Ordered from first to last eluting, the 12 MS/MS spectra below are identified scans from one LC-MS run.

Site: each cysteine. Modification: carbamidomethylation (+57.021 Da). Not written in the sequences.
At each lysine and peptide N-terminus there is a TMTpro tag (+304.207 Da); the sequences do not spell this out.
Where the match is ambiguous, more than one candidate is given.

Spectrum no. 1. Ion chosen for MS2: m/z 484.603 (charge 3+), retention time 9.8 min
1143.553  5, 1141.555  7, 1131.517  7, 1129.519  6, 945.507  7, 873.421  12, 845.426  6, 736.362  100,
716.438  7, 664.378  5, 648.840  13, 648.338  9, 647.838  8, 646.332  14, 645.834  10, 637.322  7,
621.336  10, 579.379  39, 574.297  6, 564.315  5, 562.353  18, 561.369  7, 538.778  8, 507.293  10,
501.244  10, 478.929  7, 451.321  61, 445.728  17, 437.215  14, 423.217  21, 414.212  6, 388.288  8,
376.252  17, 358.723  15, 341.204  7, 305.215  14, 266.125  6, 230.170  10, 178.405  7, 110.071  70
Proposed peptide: AMGGDHQK (very high, 99%)
Peak labels:
- 451.32: y1
- 579.38: y2
- 716.44: y3
- 358.72: y3++
- 945.51: y6
- 538.78: y7++
- 376.25: b1
- 507.29: b2
- 564.32: b3
- 621.34: b4
- 736.36: b5
- 873.42: b6
- 437.22: b6++
- 501.24: b7++
- 561.37: y2-H2O
- 562.35: y2-NH3
- 845.43: a6
- 478.93: precursor-NH3+++
- 266.13: internal HQ
- 110.07: immonium H
- 305.22: cleaved tag

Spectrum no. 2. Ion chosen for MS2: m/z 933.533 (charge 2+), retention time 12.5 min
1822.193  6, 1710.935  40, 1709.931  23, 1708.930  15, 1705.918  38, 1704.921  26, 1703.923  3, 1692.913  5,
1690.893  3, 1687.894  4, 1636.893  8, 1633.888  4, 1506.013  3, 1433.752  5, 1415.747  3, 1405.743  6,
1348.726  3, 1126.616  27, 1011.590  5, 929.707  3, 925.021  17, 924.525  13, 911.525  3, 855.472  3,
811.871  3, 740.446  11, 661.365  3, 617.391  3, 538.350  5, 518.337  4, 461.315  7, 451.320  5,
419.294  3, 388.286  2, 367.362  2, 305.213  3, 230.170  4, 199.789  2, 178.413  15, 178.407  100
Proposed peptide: RGPPGLEDTTSK (very high, 99%)
Peak labels:
- 451.32: y1
- 538.35: y2
- 740.45: y4
- 855.47: y5
- 1348.73: y10
- 1405.74: y11
- 461.32: b1
- 518.34: b2
- 1011.59: b7
- 1126.62: b8
- 1415.75: b11
- 924.53: precursor-H2O++
- 925.02: precursor-NH3++
- 305.21: cleaved tag

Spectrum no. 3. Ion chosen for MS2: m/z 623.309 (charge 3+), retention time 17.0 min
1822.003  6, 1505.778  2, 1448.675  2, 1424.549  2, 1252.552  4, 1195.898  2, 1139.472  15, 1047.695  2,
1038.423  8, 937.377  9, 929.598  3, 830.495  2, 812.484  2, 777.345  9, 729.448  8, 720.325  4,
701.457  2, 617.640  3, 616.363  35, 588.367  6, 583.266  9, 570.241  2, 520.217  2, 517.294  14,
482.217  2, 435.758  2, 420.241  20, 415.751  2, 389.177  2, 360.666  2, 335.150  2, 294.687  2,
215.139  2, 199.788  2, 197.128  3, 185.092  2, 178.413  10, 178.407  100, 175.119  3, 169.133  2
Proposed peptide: DPVITTCGHTFCR (very high, 99%)
Peak labels:
- 175.12: y1
- 335.15: y2
- 482.22: y3
- 583.27: y4
- 720.33: y5
- 360.67: y5++
- 777.35: y6
- 389.18: y6++
- 937.38: y7
- 1038.42: y8
- 1139.47: y9
- 570.24: y9++
- 1252.55: y10
- 1448.68: y12
- 420.24: b1
- 517.29: b2
- 616.36: b3
- 729.45: b4
- 830.50: b5
- 812.48: b5-H2O
- 588.37: a3
- 617.64: precursor-NH3+++
- 169.13: internal PV-CO
- 197.13: internal PV
- 215.14: internal IT

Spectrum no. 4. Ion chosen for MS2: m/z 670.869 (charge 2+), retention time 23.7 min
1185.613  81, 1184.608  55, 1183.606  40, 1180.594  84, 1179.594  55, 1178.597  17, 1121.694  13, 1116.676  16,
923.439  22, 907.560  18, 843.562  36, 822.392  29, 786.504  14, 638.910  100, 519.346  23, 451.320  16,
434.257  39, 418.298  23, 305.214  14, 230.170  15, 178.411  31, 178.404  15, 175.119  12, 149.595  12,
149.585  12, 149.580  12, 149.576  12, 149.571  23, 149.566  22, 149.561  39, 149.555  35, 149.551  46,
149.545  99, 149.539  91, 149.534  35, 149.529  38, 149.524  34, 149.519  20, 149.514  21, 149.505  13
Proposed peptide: LTPVAYGCR (high, 90%)
Peak labels:
- 175.12: y1
- 822.39: y7
- 923.44: y8
- 418.30: b1
- 519.35: b2
- 786.50: b5
- 305.21: cleaved tag

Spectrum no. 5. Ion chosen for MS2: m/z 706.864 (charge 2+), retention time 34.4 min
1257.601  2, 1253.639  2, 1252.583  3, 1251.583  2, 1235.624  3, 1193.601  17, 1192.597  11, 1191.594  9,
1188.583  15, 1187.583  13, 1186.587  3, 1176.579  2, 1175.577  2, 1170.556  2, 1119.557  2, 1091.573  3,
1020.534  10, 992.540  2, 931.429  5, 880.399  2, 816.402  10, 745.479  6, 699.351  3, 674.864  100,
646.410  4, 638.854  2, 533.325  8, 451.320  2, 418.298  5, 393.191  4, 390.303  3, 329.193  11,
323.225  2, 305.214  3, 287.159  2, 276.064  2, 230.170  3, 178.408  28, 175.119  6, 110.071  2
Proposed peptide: IDLVCDAM[+15.9949]R (very high, 99%)
Peak labels:
- 175.12: y1
- 393.19: y3
- 880.40: y7
- 418.30: b1
- 533.33: b2
- 646.41: b3
- 745.48: b4
- 1020.53: b6
- 1091.57: b7
- 329.19: y3-CH4SO
- 816.40: y7-CH4SO
- 931.43: y8-CH4SO
- 390.30: a1
- 992.54: a6
- 674.86: precursor-CH4SO++
- 305.21: cleaved tag

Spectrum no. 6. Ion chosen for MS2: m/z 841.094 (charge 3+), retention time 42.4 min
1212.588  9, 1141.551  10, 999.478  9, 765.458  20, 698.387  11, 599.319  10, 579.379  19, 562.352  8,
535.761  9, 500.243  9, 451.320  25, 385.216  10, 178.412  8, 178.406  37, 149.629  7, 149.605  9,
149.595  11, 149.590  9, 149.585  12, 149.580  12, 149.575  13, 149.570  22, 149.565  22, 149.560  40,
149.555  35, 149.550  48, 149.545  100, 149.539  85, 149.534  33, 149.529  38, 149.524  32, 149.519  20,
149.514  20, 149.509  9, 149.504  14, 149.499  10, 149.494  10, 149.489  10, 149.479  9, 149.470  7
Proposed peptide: FM[+15.9949]VADDAAAGSGGSAQWQK (high, 90%)
Peak labels:
- 451.32: y1
- 579.38: y2
- 765.46: y3
- 599.32: b2
- 698.39: b3
- 999.48: b6
- 1141.55: b8
- 1212.59: b9
- 562.35: y2-NH3

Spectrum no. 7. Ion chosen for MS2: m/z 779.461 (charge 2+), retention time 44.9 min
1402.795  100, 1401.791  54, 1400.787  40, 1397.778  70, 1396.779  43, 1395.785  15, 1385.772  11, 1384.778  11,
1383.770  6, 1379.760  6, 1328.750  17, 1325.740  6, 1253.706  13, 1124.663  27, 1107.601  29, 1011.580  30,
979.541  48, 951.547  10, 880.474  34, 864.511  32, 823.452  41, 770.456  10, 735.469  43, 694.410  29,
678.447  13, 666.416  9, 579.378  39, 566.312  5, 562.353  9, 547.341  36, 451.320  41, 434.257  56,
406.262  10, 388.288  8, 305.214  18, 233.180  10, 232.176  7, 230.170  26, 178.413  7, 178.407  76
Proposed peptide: ELFEGVQK (very high, 99%)
Peak labels:
- 451.32: y1
- 579.38: y2
- 678.45: y3
- 735.47: y4
- 864.51: y5
- 1011.58: y6
- 1124.66: y7
- 434.26: b1
- 547.34: b2
- 694.41: b3
- 823.45: b4
- 880.47: b5
- 979.54: b6
- 1107.60: b7
- 562.35: y2-NH3
- 406.26: a1
- 666.42: a3
- 951.55: a6
- 770.46: precursor-H2O++
- 305.21: cleaved tag

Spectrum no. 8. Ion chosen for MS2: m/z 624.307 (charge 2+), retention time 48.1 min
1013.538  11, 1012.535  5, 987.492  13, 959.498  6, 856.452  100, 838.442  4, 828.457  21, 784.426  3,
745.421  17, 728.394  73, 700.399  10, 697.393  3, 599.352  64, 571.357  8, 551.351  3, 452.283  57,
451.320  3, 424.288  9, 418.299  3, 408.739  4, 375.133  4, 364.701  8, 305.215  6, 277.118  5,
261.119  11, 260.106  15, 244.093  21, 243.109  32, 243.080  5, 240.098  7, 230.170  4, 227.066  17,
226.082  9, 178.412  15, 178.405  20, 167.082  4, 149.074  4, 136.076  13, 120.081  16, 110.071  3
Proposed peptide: FFEQMQN (very high, 98%)
Peak labels:
- 261.12: y2
- 452.28: b1
- 599.35: b2
- 728.39: b3
- 856.45: b4
- 987.49: b5
- 243.11: y2-H2O
- 244.09: y2-NH3
- 375.13: y3-NH3
- 838.44: b4-H2O
- 424.29: a1
- 571.36: a2
- 700.40: a3
- 828.46: a4
- 959.50: a5
- 260.11: internal QM
- 277.12: internal FE
- 120.08: immonium F
- 305.22: cleaved tag

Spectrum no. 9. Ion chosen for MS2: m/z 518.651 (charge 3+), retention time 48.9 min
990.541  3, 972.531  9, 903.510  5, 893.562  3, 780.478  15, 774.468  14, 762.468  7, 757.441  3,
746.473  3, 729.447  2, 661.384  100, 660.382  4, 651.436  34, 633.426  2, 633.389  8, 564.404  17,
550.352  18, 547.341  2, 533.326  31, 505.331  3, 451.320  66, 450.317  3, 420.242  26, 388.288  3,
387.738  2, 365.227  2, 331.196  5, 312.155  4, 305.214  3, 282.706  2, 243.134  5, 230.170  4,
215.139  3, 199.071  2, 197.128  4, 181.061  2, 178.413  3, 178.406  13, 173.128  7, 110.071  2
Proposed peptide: DLQIESLK (very high, 99%)
Peak labels:
- 451.32: y1
- 564.40: y2
- 282.71: y2++
- 651.44: y3
- 780.48: y4
- 893.56: y5
- 420.24: b1
- 533.33: b2
- 661.38: b3
- 774.47: b4
- 903.51: b5
- 990.54: b6
- 633.43: y3-H2O
- 762.47: y4-H2O
- 757.44: b4-NH3
- 972.53: b6-H2O
- 505.33: a2
- 633.39: a3
- 746.47: a4
- 215.14: internal IE-CO
- 243.13: internal IE
- 305.21: cleaved tag

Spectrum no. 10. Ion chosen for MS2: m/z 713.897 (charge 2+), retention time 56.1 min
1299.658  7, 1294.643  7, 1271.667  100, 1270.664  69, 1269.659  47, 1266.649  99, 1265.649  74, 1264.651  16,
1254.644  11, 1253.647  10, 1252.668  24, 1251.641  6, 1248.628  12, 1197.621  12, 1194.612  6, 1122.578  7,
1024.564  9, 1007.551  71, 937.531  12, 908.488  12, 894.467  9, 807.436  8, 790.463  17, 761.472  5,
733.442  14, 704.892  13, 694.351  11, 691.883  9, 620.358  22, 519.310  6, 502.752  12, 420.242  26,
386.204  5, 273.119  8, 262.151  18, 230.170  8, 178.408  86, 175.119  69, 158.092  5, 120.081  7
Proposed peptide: DVTIGFSLDR (very high, 99%)
Peak labels:
- 175.12: y1
- 694.35: y6
- 807.44: y7
- 908.49: y8
- 1007.55: y9
- 420.24: b1
- 519.31: b2
- 620.36: b3
- 733.44: b4
- 790.46: b5
- 937.53: b6
- 1024.56: b7
- 1252.67: b9
- 158.09: y1-NH3
- 273.12: y2-NH3
- 386.20: y3-NH3
- 704.89: precursor-H2O++
- 120.08: immonium F

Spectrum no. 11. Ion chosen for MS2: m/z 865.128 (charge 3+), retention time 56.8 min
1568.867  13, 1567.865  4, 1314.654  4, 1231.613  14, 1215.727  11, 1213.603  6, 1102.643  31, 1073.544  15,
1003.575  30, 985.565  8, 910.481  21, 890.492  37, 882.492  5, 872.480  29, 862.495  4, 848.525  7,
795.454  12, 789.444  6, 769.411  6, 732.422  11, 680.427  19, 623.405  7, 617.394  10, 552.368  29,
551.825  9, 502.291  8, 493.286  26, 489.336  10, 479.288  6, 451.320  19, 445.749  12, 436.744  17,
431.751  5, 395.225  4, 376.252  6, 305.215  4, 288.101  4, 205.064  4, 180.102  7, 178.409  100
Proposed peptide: AIQDGTIVLM[+15.9949]GTYDDGATK (very high, 99%)
Peak labels:
- 451.32: y1
- 552.37: y2
- 623.41: y3
- 680.43: y4
- 795.45: y5
- 910.48: y6
- 1073.54: y7
- 1231.61: y9
- 376.25: b1
- 489.34: b2
- 617.39: b3
- 732.42: b4
- 789.44: b5
- 890.49: b6
- 1003.58: b7
- 1102.64: b8
- 1215.73: b9
- 1213.60: y9-H2O
- 1314.65: y10-CH4SO
- 872.48: b6-H2O
- 985.57: b7-H2O
- 862.50: a6
- 205.06: internal M[+15.9949]G
- 305.22: cleaved tag

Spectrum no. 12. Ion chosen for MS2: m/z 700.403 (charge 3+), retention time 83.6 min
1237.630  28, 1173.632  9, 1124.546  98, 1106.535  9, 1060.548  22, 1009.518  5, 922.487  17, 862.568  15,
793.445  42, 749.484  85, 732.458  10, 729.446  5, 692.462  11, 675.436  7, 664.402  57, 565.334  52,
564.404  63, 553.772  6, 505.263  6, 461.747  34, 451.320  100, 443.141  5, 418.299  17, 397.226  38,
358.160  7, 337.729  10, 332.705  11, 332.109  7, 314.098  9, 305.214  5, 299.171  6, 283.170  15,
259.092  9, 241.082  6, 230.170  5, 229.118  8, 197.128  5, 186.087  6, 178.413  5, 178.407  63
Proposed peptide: LM[+15.9949]VEESDLLGQLK (very high, 99%)
Peak labels:
- 451.32: y1
- 564.40: y2
- 692.46: y3
- 749.48: y4
- 862.57: y5
- 418.30: b1
- 565.33: b2
- 664.40: b3
- 793.45: b4
- 922.49: b5
- 1009.52: b6
- 1124.55: b7
- 1237.63: b8
- 675.44: y3-NH3
- 732.46: y4-NH3
- 729.45: b4-CH4SO
- 1060.55: b7-CH4SO
- 1106.54: b7-H2O
- 1173.63: b8-CH4SO
- 186.09: internal GQ
- 229.12: internal VE
- 241.08: internal EE-H2O
- 259.09: internal EE
- 299.17: internal LGQ
- 314.10: internal ESD-H2O
- 332.11: internal ESD
- 358.16: internal VEE
- 305.21: cleaved tag

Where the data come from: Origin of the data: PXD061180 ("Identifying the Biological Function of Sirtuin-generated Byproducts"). The biological source of the sample is Homo sapiens. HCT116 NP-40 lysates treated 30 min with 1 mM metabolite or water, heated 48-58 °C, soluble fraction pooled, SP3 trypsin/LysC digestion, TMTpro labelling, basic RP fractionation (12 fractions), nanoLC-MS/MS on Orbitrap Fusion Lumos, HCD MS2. Conditions of this sample: strain: HCT116; material: cell lysate; extract: soluble fraction after 48-58 °C heat gradient; multiplexed treatments: water control, O-acetyl-ADP-ribose, ADP-ribose, nicotinamide, NAD, AMP (1 mM each). The protease used was trypsin. Instrument = Orbitrap Fusion Lumos; fragmentation = HCD.